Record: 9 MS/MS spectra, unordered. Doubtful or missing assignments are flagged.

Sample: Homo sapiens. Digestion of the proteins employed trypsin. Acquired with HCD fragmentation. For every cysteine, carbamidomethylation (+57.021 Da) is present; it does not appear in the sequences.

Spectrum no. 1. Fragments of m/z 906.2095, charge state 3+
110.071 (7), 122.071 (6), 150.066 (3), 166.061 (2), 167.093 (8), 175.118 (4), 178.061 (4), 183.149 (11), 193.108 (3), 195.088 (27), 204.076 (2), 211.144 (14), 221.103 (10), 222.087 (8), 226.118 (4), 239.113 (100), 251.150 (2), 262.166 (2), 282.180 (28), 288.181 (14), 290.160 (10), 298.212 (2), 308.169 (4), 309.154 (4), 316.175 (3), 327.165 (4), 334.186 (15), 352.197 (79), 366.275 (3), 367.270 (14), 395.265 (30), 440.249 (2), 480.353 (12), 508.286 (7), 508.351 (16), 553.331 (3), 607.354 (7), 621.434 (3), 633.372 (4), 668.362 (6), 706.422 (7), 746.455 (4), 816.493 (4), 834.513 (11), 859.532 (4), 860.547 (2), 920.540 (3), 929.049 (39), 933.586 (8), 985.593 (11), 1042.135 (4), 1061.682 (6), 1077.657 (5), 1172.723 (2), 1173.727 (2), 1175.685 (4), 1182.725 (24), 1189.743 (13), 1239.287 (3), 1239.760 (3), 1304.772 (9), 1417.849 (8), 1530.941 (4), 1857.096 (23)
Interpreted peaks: 110.071 imm(H), 175.118 y1, 183.149 LP-CO internal, 211.144 LP internal, 221.103 b2-H2O, 226.118 PQ internal, 239.113 b2, 251.150 HL internal, 282.180 PLA internal, 298.212 LAL internal, 309.154 PQT-H2O internal, 327.165 PQT internal, 334.186 b3-H2O, 352.197 b3, 395.265 LPLA internal, 440.249 LPQT internal, 508.286 y4, 508.351 PLALL internal, 553.331 PQTLL internal, 607.354 y5, 633.372 b6, 668.362 PQTLLD internal, 706.422 y6, 746.455 b7, 816.493 y14 2+, 834.513 y7, 859.532 b8, 920.540 y16-NH3 2+, 929.049 y16 2+, 933.586 y8, 985.593 y17 2+, 1042.135 y18 2+, 1061.682 y9, 1077.657 y19 2+, 1172.723 y10-NH3, 1173.727 y21-H2O 2+, 1182.725 y21 2+, 1189.743 y10, 1304.772 y11, 1417.849 y12, 1530.941 y13, 1857.096 y16
Top candidate: THLPLALLPQTLLDQKVKVVYVAR with an M+1 precursor (90%)
Formula: C127H215N33O32 | Cleavages seen: 18 of 23 | Observed mass: 2715.607 Da (M+1 peak) | Residues the ladder does not order: T1-H2, P4-L5, P9-Q10, Y21-A23

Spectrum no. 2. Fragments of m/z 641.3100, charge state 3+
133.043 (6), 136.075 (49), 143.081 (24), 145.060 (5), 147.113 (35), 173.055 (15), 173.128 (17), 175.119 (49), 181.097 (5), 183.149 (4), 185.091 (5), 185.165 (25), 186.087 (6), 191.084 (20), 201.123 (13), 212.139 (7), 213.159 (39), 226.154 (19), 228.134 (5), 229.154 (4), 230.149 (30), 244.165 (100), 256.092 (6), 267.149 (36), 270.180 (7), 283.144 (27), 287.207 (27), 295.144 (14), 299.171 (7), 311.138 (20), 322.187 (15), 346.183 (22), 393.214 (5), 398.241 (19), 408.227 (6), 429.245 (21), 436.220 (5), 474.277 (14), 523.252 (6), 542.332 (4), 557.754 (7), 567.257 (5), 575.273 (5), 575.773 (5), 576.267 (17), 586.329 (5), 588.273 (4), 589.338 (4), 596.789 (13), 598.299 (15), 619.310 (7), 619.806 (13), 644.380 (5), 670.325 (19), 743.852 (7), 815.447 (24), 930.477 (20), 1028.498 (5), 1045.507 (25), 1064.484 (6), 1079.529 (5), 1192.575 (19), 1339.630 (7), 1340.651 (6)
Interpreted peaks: 136.075 imm(Y), 145.060 b1, 175.119 y1, 283.144 b4-H2O 2+, 346.183 y3, 408.227 y8 2+, 436.220 b3, 474.277 y4, 523.252 y10 2+, 588.273 y11-NH3 2+, 596.789 y11 2+, 644.380 y6, 670.325 y12 2+, 743.852 y13 2+, 815.447 y8, 930.477 y9, 1045.507 y10, 1192.575 y11, 1339.630 y12
Top candidate: [Carbamyl]-TKYFFFDDGNGLKGNR (99%)
Formula: C87H124N24O26 | Cleavages seen: 11 of 15 | Observed mass: 1920.908 Da | Residues the ladder does not order: K2-Y3, G9-N10, G11-L12, G14-N15

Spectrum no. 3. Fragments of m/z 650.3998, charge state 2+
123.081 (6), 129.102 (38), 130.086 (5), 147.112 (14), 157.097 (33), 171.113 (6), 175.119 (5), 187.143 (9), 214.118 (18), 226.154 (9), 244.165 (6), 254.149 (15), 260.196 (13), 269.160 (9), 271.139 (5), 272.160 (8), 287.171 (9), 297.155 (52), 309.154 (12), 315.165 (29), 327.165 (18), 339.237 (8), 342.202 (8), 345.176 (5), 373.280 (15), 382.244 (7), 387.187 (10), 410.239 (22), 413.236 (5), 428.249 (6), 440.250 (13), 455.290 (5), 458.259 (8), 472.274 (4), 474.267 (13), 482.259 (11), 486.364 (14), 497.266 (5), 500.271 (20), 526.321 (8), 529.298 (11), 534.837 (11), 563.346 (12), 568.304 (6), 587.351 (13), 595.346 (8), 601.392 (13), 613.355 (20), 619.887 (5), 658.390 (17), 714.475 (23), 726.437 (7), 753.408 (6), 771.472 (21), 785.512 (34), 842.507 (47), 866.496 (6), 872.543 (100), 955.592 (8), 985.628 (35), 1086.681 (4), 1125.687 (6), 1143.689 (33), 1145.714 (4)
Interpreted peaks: 129.102 a1, 130.086 y1-NH3, 147.112 y1, 157.097 b1, 214.118 b2, 254.149 GTL-H2O internal, 260.196 y2, 272.160 GTL internal, 287.171 a3, 297.155 b3-H2O, 315.165 b3, 342.202 LDI internal, 373.280 y3, 387.187 SALD internal, 410.239 b4-H2O, 413.236 ALDI internal, 428.249 b4, 486.364 y4, 497.266 b5-H2O, 534.837 y10-H2O 2+, 563.346 y11-H2O 2+, 568.304 b6-H2O, 601.392 y5, 714.475 y6, 785.512 y7, 872.543 y8, 985.628 y9, 1086.681 y10, 1125.687 y11-H2O, 1143.689 y11
Top candidate: [Carbamyl]-LGTLSALDILIK (99%)
Formula: C59H106N14O18 | Cleavages seen: 11 of 11 | Observed mass: 1298.785 Da | Residues the ladder does not order: none

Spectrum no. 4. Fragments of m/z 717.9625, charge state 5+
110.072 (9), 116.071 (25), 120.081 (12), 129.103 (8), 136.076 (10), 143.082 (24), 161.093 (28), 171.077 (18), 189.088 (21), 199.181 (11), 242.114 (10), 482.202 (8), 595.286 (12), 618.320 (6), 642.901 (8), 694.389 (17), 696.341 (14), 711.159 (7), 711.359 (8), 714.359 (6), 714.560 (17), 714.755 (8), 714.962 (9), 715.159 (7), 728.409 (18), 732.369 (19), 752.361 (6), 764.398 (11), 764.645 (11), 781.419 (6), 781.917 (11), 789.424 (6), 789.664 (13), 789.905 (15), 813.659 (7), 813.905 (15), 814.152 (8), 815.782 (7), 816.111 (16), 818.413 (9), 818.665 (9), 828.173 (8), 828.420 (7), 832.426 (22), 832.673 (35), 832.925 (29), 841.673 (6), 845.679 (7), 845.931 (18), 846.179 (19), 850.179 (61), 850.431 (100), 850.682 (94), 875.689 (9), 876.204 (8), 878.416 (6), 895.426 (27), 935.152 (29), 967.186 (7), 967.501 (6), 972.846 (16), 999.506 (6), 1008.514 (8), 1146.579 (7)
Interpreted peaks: 110.072 imm(H), 120.081 imm(F), 129.103 y1-H2O, 161.093 a2, 171.077 b2-H2O, 189.088 b2, 242.114 b3-H2O, 642.901 y10 2+, 714.359 p-H2O 5+, 714.560 p-NH3 5+, 714.755 p-NH3 5+ isotope, 714.962 p-NH3 5+ 2nd isotope, 715.159 p-NH3 5+ 3rd isotope, 728.409 y17 3+, 815.782 y19 3+, 816.111 y19 3+ isotope, 935.152 y23 3+, 972.846 y24 3+
Top candidate: STAGDTHLGGEDFDNRMVNHFIAEFKRKHKK (60%)
Observed mass: 3584.776 Da

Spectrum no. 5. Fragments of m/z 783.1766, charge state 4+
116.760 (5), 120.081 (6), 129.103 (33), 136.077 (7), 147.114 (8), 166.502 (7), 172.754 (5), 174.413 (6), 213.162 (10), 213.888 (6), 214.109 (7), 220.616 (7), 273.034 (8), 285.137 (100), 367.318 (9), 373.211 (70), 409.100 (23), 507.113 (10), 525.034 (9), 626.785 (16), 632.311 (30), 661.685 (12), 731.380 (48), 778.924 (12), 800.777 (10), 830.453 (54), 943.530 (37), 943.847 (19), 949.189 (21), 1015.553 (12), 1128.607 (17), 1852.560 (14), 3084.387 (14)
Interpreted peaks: 120.081 imm(F), 129.103 y1-H2O, 147.114 y1, 213.162 LV internal, 285.137 b2, 373.211 y3, 632.311 y5, 731.380 y6, 778.924 p-NH3 4+, 830.453 y7, 943.530 y8, 949.189 y25 3+, 1128.607 y10
Top candidate: FHHTFSTEIAKFLKVSQGQLVVMQPEK (90%)
Formula: C144H225N37O39S | Cleavages seen: 8 of 26 | Observed mass: 3128.677 Da | Residues the ladder does not order: F1-H2, H3-Q17, G18-Q19, M23-Q24, P25-E26

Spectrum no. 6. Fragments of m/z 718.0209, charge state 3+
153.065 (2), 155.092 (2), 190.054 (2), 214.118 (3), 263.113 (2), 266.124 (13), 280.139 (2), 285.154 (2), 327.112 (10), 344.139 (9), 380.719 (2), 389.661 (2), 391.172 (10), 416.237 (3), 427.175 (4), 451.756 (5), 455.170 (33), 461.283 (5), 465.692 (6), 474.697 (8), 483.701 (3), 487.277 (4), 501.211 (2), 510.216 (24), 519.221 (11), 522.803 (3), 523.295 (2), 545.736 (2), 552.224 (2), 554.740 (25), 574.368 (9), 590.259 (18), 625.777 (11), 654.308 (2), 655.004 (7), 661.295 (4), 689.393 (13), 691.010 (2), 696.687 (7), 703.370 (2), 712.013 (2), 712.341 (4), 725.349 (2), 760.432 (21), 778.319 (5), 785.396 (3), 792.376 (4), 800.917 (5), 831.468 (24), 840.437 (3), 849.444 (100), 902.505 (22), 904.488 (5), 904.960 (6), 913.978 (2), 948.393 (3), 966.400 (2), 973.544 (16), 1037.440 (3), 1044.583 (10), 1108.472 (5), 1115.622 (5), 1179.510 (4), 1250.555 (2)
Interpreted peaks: 190.054 b1, 214.118 AAA internal, 263.113 b2-CH4SO, 266.124 HQ internal, 285.154 AAAA internal, 327.112 b2, 380.719 y7 2+, 389.661 b6 2+, 391.172 b3-CH4SO, 416.237 y8 2+, 427.175 a3, 451.756 y9 2+, 455.170 b3, 461.283 y4, 474.697 b8-H2O 2+, 483.701 b8 2+, 487.277 y10 2+, 510.216 b9-H2O 2+, 519.221 b9 2+, 545.736 b10-H2O 2+, 552.224 b4, 554.740 b10 2+, 574.368 y5, 590.259 b11 2+, 625.777 b12 2+, 655.004 y20 3+, 661.295 b13 2+, 689.393 y6, 696.687 p-CH4SO 3+, 712.013 p-H2O 3+, 712.341 p-NH3 3+, 760.432 y7, 778.319 b6, 800.917 y17 2+, 831.468 y8, 840.437 y18-H2O 2+, 849.444 y18 2+, 902.505 y9, 904.960 y19-NH3 2+, 948.393 b8-H2O, 966.400 b8, 973.544 y10, 1037.440 b9, 1044.583 y11, 1108.472 b10, 1115.622 y12, 1179.510 b11, 1250.555 b12
Top candidate: [Acetyl]-M[Oxidation]HQPPESTAAAAAAADISARK (99%)
Formula: C89H146N28O32S | Cleavages seen: 15 of 20 | Observed mass: 2151.041 Da | Residues the ladder does not order: P5-E6, S7-T8, S18-K21

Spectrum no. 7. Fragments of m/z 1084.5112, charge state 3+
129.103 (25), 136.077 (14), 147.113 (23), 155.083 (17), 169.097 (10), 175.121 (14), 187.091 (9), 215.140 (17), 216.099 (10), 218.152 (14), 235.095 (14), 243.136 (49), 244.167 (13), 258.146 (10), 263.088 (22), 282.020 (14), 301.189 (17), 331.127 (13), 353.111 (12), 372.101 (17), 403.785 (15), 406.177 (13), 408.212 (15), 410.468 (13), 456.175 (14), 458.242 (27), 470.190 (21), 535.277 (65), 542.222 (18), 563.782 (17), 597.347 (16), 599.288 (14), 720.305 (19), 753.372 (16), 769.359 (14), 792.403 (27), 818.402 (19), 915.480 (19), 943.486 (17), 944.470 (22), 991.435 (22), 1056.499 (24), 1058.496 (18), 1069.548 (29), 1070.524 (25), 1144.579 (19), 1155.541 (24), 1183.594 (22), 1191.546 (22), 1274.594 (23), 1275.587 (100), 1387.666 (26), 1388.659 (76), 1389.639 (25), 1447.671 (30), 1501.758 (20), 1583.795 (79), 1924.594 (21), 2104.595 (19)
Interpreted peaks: 129.103 y1-H2O, 147.113 y1, 218.152 y2, 235.095 a2, 263.088 b2, 331.127 TND internal, 597.347 y5, 720.305 b6, 991.435 b9, 1191.546 b11, 1274.594 b12-H2O, 1275.587 y11, 1388.659 y12, 1389.639 b13-NH3, 1501.758 y13
Top candidate: MMVDKDGDVTVTNDGATILSMMDVDHQ[Deamidated]IAK (65%); alternatively MMVDKDGDVTVTNDGATILSMMDVDHQIAK with an M+1 precursor (20%)
Observed mass: 3250.512 Da

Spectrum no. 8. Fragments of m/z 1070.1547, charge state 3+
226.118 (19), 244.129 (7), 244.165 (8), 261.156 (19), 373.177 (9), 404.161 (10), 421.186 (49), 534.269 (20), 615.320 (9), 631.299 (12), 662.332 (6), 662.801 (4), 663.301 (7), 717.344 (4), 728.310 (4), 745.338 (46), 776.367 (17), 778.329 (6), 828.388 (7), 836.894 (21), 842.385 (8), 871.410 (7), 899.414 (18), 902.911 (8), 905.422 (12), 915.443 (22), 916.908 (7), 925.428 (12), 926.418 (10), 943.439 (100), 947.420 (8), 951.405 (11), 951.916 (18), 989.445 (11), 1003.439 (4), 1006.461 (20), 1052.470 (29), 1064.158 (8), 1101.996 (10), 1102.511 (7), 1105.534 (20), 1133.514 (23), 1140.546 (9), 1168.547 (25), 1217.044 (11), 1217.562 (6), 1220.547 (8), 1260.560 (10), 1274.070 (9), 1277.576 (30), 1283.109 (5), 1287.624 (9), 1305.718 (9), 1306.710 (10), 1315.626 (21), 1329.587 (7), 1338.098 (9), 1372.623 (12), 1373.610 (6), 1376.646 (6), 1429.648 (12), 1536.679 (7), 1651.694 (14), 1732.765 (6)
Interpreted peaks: 226.118 PQ internal, 244.129 y2-NH3, 261.156 y2, 373.177 b6 2+, 404.161 y3-NH3, 421.186 y3, 534.269 y4, 615.320 PQFGGK internal, 631.299 b5, 662.332 y5, 717.344 a6, 728.310 b6-NH3, 745.338 b6, 776.367 y6, 828.388 b15-NH3 2+, 836.894 b15 2+, 842.385 b7, 905.422 y7, 915.443 a8, 916.908 b16 2+, 925.428 b8-H2O, 926.418 b8-NH3, 943.439 b8, 947.420 y17 2+, 989.445 y8-NH3, 1006.461 y8, 1052.470 b19 2+, 1064.158 p-H2O 3+, 1101.996 b20 2+, 1105.534 y9, 1133.514 y20 2+, 1168.547 b10, 1217.044 b22 2+, 1220.547 y10, 1260.560 y11-NH3, 1274.070 b23 2+, 1277.576 y11, 1287.624 a11, 1315.626 b11, 1329.587 b24-NH3 2+, 1338.098 b24 2+, 1372.623 b12, 1376.646 y12, 1429.648 b13, 1536.679 y13, 1651.694 y14
Top candidate: SRLCNNPTPQFGGKDCVGDVTENQICNK (99%)
Formula: C130H210N42O47S3 | Cleavages seen: 21 of 27 | Observed mass: 3207.442 Da | Residues the ladder does not order: S1-N5, P9-Q10, N27-K28

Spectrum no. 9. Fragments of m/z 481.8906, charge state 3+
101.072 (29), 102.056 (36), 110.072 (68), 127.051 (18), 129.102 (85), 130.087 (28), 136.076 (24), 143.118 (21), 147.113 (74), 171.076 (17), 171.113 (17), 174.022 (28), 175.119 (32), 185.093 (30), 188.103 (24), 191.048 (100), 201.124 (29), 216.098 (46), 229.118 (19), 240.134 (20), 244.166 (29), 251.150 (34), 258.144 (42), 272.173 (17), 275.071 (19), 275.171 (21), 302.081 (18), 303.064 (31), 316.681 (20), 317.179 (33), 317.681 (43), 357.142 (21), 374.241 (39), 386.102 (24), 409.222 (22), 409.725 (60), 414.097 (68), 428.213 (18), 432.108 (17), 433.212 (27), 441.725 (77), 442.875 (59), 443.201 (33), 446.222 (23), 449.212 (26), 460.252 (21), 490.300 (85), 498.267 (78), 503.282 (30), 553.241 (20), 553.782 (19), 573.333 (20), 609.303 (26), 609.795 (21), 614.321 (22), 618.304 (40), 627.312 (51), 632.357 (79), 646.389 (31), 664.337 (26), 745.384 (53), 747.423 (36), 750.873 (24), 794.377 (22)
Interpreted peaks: 101.072 imm(Q), 102.056 imm(E), 110.072 imm(H), 129.102 y1-H2O, 130.087 y1-NH3, 147.113 y1, 191.048 b1, 258.144 y2-NH3, 275.171 y2, 302.081 b2-H2O, 374.241 y3, 433.212 y7-NH3 2+, 441.725 y7 2+, 498.267 y8 2+, 503.282 y4, 553.782 y9-H2O 2+, 618.304 y10-H2O 2+, 627.312 y10 2+, 745.384 y6
Top candidate: [Carbamyl]-M[Oxidation]EELHNQEVQK (99%)
Formula: C58H94N18O23S | Cleavages seen: 8 of 10 | Observed mass: 1442.650 Da | Residues the ladder does not order: N6-Q7